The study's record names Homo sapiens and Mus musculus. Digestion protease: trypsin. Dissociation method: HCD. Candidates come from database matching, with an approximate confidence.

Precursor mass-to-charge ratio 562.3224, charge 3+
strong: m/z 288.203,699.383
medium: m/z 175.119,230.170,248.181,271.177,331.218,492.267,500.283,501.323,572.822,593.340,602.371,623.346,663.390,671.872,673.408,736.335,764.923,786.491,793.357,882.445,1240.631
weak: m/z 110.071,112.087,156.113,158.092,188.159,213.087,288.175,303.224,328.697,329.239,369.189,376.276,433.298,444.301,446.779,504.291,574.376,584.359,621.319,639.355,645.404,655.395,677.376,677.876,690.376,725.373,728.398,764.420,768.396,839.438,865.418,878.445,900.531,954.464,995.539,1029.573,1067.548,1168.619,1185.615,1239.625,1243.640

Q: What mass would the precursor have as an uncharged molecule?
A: 1683.945 Da = 3 × (m/z − 1.00728).

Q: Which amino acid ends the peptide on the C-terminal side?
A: Arginine, i.e. R.

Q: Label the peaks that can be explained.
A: {"288.203": "y2", "699.383": "b11(2+)", "175.119": "y1", "673.408": "b5", "230.170": "intact tag", "602.371": "b4", "331.218": "b1", "500.283": "y4", "882.445": "y7-NH3", "271.177": "y2-NH3", "501.323": "b3", "593.340": "b9(2+)", "786.491": "b6", "677.876": "y12(2+)", "158.092": "y1-NH3", "584.359": "b4-H2O", "444.301": "b2", "303.224": "a1", "574.376": "a4", "900.531": "b7", "328.697": "y5(2+)", "655.395": "b5-H2O", "369.189": "int(RPD)", "690.376": "b11-H2O(2+)", "768.396": "y6-NH3", "639.355": "y5-NH3", "1029.573": "b8", "213.087": "int(PD)", "112.087": "R-NH3 immonium"}

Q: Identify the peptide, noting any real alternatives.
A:
1. (tmt)-TLGTAINERPDLR (0.99)